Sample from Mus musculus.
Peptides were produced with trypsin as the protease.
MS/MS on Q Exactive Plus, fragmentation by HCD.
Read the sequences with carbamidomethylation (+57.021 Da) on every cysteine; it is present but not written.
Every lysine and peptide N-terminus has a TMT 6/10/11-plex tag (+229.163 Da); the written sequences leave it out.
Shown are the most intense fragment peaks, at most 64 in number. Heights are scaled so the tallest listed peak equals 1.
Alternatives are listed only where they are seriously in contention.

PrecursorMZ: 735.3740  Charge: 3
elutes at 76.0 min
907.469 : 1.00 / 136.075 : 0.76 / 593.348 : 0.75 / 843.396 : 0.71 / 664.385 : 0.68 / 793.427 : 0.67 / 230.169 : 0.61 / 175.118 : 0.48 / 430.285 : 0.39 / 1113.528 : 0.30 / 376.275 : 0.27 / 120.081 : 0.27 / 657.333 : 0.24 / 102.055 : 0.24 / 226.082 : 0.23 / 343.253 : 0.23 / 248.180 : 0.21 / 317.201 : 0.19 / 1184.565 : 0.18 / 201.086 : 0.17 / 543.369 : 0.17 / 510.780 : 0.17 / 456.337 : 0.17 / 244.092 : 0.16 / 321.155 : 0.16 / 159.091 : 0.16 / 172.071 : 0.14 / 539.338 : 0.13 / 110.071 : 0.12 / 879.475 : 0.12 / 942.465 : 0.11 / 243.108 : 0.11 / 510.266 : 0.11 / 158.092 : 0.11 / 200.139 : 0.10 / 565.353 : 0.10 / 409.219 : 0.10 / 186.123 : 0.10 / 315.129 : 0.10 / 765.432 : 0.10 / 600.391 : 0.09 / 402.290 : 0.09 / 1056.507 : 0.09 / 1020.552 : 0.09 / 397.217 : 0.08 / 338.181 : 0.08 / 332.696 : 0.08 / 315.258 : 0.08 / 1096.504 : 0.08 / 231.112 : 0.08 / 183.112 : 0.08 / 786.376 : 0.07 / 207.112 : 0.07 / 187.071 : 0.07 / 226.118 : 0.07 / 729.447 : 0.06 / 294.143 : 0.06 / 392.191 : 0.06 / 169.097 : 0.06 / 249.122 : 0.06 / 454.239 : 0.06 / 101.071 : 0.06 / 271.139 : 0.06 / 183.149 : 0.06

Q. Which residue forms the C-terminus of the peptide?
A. Arginine, i.e. R.

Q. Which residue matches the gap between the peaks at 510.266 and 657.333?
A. The step is 147.067; phenylalanine (F) has residue mass 147.068 and matches it.

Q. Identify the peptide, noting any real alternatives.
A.
  SLYAENLAGNVGEFTAYR	high

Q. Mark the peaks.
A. 102.055 = imm E; 120.081 = imm F; 136.075 = imm Y; 158.092 = y1-NH3; 172.071 = int. GN; 175.118 = y1; 187.071 = int. GE; 201.086 = int. AE; 226.082 = int. EN-H2O; 230.169 = whole tag; 231.112 = int. FT-H2O; 243.108 = int. AGN; 244.092 = int. EN; 249.122 = int. FT; 271.139 = int. GNV; 315.129 = int. AEN; 317.201 = b1; 321.155 = y2-NH3; 338.181 = y2; 392.191 = y3-NH3; 402.290 = a2; 409.219 = y3; 430.285 = b2; 510.266 = y4; 565.353 = a3; 593.348 = b3; 657.333 = y5; 664.385 = b4; 765.432 = a5; 786.376 = y6; 793.427 = b5; 843.396 = y7; 879.475 = a6; 907.469 = b6; 942.465 = y8; 1020.552 = b7; 1056.507 = y9; 1096.504 = y10-NH3; 1113.528 = y10; 1184.565 = y11

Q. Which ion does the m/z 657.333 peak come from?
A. m/z 657.333 is due to y5, that is, the last 5 residues (FTAYR), charge 1+.

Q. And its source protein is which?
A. Leukocyte receptor cluster member 8 homolog (Leng8, Q8CBY3), residues 650 to 667.

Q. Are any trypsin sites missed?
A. Count: 0.